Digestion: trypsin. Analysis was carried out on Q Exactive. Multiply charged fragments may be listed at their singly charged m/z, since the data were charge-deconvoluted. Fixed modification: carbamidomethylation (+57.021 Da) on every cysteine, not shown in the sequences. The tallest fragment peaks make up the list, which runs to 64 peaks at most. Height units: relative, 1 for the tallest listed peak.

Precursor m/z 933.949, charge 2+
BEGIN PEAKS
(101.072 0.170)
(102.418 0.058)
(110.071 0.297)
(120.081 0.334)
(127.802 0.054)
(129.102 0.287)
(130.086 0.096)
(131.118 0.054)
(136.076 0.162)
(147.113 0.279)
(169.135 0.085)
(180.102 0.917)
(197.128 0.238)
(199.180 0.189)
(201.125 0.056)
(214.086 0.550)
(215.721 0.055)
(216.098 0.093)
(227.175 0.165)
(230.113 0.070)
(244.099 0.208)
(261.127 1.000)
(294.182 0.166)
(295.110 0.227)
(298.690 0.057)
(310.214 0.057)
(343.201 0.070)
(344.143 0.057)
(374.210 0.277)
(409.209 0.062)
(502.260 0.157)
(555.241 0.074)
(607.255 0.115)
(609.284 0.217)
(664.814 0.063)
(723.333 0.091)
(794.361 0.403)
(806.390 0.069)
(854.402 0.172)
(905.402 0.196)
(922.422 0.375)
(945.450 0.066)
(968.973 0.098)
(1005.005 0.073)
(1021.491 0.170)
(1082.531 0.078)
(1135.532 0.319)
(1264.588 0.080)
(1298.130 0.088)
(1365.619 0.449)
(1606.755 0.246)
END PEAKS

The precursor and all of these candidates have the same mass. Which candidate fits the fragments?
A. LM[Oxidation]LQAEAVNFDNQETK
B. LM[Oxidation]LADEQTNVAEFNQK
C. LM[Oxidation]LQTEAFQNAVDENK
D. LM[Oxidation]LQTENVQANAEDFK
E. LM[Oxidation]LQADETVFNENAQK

D, sequence LM[Oxidation]LQTENVQANAEDFK. Counting the matched b and y ions gives 6 for A, 4 for B, 8 for C, 15 for D and 6 for E.

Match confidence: 0.99
Labelled peaks: 147.113 (y1) | 294.182 (y2) | 409.209 (y3) | 609.284 (y5) | 723.333 (y6) | 794.361 (y7) | 922.422 (y8) | 1021.491 (y9) | 1135.532 (y10) | 1264.588 (y11) | 1365.619 (y12) | 1606.755 (y14) | 261.127 (b2) | 374.210 (b3) | 502.260 (b4) | 129.102 (y1-H2O) | 130.086 (y1-NH3) | 905.402 (y8-NH3) | 197.128 (b2-CH4SO) | 310.214 (b3-CH4SO) | 230.113 (QT internal) | 101.072 (immonium Q) | 120.081 (immonium F)